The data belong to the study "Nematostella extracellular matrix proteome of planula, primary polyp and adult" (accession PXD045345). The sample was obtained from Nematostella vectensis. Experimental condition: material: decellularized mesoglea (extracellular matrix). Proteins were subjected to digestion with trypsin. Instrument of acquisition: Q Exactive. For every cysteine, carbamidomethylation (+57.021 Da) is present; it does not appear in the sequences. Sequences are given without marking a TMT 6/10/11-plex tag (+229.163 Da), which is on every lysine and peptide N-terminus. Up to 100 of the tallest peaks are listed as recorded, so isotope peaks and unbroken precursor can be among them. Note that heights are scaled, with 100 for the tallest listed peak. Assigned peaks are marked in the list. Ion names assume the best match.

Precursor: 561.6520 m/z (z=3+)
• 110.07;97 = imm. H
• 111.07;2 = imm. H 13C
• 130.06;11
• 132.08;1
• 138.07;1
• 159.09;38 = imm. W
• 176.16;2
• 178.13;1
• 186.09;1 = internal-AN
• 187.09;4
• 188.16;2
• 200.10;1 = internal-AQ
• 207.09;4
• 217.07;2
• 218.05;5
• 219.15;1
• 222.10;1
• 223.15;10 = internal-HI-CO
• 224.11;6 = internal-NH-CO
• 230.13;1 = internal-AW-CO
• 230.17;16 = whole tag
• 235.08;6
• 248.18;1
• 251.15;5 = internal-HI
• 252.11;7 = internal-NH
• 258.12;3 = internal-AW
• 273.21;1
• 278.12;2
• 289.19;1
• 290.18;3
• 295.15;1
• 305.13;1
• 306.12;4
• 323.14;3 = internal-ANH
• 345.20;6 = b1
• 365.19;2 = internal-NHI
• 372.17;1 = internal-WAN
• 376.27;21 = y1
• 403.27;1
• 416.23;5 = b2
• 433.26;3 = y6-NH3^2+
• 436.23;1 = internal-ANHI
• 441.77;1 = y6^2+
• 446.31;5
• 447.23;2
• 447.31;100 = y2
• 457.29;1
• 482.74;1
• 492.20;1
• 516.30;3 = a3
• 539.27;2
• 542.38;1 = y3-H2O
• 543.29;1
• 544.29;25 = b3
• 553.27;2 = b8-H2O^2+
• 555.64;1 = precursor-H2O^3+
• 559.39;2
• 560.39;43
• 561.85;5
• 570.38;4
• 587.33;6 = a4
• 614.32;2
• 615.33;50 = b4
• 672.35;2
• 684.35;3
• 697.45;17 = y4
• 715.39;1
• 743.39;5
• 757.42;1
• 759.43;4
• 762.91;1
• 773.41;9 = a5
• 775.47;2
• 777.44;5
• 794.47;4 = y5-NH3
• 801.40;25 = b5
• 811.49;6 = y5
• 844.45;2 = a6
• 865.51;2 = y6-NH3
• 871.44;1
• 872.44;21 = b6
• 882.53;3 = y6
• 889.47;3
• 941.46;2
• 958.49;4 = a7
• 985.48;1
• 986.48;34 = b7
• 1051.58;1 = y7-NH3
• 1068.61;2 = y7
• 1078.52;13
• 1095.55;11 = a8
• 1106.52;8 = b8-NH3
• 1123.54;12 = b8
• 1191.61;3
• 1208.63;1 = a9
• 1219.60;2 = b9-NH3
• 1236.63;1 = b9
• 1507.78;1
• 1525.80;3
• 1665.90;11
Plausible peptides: {"DAQAWANHIAK": "confident, 99%"}
Chemical formula: C70[13C]8H121N19[15N]2O20
Intensity explained: 76%
Bonds covered: 10 of 10
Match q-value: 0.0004
Organism: Nematostella vectensis
Residues the ladder does not order: none